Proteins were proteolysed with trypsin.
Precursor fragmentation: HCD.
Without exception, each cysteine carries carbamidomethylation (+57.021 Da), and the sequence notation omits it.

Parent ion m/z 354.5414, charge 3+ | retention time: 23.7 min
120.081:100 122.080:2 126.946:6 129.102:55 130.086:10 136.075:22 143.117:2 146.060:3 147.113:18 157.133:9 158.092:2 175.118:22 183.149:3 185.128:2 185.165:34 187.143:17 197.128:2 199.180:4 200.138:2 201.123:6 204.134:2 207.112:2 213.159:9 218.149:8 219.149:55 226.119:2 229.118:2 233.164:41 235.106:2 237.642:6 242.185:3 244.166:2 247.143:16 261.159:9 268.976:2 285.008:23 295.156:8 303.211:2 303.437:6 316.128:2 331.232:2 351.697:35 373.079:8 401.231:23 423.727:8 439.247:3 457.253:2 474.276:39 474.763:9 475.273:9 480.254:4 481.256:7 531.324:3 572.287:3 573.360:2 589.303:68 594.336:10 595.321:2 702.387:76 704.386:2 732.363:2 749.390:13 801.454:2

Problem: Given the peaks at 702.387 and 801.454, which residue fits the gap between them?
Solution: Difference 99.067, in line with valine (V) (residue mass 99.068).

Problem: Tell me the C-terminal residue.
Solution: That is lysine (K).

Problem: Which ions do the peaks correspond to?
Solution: y1 +K at 147.113 | y8^2+ at 474.763 | b2 +LF at 261.159 | b6 at 702.387 | b6^2+ at 351.697 | b7 +V at 801.454 | b7^2+ at 401.231 | y1-H2O at 129.102 | y1-NH3 at 130.086 | a2 at 233.164 | immonium F at 120.081

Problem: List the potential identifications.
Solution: LFVREGVNK, probability 0.95

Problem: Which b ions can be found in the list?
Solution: b2, b6 and b7.

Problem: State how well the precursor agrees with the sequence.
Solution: From the calculated m/z, 354.5416, an error of -0.5 ppm follows.

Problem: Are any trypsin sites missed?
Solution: 1 missed, following R4.